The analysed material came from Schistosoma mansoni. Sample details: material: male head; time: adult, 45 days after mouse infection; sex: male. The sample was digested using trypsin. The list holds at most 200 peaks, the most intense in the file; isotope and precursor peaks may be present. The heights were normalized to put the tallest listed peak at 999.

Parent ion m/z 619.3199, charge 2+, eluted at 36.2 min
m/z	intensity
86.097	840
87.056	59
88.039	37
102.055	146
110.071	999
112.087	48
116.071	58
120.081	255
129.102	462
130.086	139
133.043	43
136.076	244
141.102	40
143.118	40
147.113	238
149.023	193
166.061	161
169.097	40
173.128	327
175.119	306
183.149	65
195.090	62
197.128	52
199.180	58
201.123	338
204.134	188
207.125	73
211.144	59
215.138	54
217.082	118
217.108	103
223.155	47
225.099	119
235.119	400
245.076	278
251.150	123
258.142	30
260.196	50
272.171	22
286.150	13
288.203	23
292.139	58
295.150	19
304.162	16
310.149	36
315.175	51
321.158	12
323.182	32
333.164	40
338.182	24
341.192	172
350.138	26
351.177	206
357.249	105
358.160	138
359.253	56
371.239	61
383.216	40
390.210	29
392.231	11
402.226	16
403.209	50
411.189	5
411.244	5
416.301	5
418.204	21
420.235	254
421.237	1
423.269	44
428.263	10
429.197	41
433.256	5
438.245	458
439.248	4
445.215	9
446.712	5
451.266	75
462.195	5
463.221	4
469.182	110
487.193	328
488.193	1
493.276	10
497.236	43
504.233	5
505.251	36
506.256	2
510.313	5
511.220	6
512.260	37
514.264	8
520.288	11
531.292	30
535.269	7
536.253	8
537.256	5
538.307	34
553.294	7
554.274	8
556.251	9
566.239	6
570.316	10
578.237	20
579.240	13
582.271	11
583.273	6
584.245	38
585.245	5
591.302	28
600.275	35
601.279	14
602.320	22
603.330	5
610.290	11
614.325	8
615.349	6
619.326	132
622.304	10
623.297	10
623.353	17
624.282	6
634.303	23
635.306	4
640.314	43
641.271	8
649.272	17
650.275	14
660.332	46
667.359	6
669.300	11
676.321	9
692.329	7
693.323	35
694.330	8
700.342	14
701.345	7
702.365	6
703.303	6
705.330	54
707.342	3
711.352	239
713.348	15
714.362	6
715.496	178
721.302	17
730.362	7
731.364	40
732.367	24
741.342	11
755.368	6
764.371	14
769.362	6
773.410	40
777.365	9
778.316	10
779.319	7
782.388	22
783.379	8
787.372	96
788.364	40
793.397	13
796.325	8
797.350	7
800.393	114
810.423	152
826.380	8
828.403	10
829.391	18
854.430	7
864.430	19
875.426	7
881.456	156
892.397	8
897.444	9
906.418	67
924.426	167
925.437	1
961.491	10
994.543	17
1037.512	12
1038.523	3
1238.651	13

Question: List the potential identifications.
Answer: SLIHSFDPHGK (confident, 99%)

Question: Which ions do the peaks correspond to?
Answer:
110.071: immonium H
86.097: immonium L/I
129.102: y1-H2O
438.245: y4
201.123: b2
487.193: int HSFD
173.128: a2
120.081: immonium F
420.235: y4-H2O
147.113: y1
204.134: y2
341.192: y3
924.426: y8
130.086: y1-NH3
800.393: b7
787.372: y7
451.266: b4
906.418: y8-H2O
292.139: int PHG
423.269: a4
88.039: immonium D
323.182: y3-H2O
338.182: int IHS
782.388: b7-H2O
700.342: y6
1037.512: y9
520.288: b5-H2O
897.444: b8
701.345: y6 iso1
769.362: y7-H2O
667.359: b6-H2O
433.256: b4-H2O
439.248: y4 iso1
1038.523: y9 iso1
488.193: int HSFD iso1
925.437: y8 iso1
421.237: y4-H2O iso1